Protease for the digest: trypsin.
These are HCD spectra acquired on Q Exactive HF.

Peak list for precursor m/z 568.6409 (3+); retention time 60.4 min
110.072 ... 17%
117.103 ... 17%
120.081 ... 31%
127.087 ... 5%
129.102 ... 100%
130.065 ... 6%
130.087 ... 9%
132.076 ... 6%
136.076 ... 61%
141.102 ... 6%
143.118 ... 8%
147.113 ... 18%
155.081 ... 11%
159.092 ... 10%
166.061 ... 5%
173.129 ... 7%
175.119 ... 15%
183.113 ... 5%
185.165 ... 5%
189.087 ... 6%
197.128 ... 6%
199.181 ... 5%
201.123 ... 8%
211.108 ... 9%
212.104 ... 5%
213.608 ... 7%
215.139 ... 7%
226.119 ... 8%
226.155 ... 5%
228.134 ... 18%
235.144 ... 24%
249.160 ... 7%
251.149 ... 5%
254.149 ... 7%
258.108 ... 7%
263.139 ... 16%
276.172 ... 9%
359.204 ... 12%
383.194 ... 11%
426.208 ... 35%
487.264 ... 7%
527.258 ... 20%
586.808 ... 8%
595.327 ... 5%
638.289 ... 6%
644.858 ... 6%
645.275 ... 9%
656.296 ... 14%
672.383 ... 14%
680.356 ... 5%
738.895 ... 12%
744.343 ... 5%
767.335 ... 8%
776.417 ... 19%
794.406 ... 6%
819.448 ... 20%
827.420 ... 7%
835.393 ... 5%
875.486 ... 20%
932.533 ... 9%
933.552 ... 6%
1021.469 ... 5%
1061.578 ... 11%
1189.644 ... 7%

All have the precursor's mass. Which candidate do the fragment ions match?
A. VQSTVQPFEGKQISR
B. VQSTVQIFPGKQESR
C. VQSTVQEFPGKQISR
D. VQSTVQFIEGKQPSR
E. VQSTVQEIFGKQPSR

E = VQSTVQEIFGKQPSR. Ion types: b and y; matched: 7 for A, 7 for B, 8 for C, 10 for D and 12 for E.

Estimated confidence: firm
Matched peaks: 120.081: F immonium | 175.119: y1 | 211.108: b2-NH3 | 228.134: b2 | 359.204: y3 | 487.264: y4 | 586.808: y10-NH3²⁺ | 595.327: y10²⁺ | 644.858: y11²⁺ | 672.383: y6 | 738.895: y13²⁺ | 794.406: y14-NH3²⁺ | 819.448: y7 | 932.533: y8 | 1061.578: y9 | 1189.644: y10